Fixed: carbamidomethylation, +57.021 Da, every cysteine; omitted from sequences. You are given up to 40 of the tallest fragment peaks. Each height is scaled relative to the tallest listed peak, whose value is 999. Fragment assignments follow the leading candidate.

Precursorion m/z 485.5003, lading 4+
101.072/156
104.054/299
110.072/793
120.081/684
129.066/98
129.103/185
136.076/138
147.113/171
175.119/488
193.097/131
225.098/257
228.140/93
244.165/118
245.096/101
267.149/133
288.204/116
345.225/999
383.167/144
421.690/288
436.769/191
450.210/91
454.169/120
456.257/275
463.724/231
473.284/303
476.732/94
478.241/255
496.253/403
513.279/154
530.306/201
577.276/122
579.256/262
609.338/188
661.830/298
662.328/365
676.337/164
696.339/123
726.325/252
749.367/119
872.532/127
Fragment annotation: 345.225 y3; 110.072 imm(H); 120.081 imm(F); 175.119 y1; 496.253 b5; 662.328 b13^2+ 13C; 473.284 y4; 661.830 b13^2+; 456.257 y4-NH3; 225.098 b2; 478.241 b5-H2O; 530.306 y5; 609.338 b6; 101.072 imm(Q); 513.279 y5-NH3; 383.167 b4; 696.339 b14-H2O^2+; 288.204 y2
What it could be:
1. HSASLIFLHGSGDSGQGLR	0.99
Molecular formula: C83H131N27O27; Theoretical neutral mass: 1937.9708 Da; Explained intensity: 64%; Bond coverage: 10 of 18; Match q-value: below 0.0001; Species: Homo sapiens; Order taken from the database: H1-S2, A3-S4, F7-D13

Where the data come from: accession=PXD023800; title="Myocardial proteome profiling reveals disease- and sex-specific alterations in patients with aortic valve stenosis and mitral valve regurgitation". Sample origin: Homo sapiens. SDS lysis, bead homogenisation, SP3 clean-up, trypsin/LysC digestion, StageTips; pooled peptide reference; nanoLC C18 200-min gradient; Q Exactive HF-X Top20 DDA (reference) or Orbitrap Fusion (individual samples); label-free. Experimental condition: run type: pooled QC; method: Q Exactive HF-X, label-free data-dependent acquisition, unfractionated. Proteins were subjected to digestion with trypsin. The data were collected using HCD fragmentation.